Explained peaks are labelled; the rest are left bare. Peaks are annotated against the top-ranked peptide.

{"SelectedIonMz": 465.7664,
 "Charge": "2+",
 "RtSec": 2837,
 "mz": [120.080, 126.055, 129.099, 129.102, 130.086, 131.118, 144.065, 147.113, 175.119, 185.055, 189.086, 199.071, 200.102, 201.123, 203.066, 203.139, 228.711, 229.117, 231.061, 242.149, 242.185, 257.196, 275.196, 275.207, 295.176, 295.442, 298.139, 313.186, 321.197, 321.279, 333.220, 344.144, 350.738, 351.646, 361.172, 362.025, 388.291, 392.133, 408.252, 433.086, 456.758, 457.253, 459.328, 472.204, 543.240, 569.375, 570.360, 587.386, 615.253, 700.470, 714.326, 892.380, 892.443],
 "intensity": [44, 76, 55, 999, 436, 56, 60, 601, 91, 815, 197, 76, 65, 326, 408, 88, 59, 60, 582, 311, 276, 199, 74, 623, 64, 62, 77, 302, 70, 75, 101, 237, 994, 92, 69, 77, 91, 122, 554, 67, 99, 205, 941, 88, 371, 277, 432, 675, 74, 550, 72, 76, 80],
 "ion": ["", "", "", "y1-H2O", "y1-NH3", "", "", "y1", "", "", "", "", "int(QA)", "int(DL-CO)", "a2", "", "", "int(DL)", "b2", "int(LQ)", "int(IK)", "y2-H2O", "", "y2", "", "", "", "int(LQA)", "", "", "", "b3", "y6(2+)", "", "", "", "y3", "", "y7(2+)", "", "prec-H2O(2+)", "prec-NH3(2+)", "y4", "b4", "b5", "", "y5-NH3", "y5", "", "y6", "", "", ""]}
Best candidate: DDLQAIKK
Estimated probability: 0.99
Alternatives: none
Mods: none; Monoisotopic mass: 929.5182 Da; Precursor mass error: +0.1 ppm; Cleavages seen: 7 of 7; Taxon: Homo sapiens; Observed mass: 929.518 Da

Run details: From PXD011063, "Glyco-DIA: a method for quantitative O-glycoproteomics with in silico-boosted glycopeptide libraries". Origin (species): Homo sapiens. Cleavage enzyme: trypsin. Instrument: Orbitrap Fusion (fragmentation by HCD).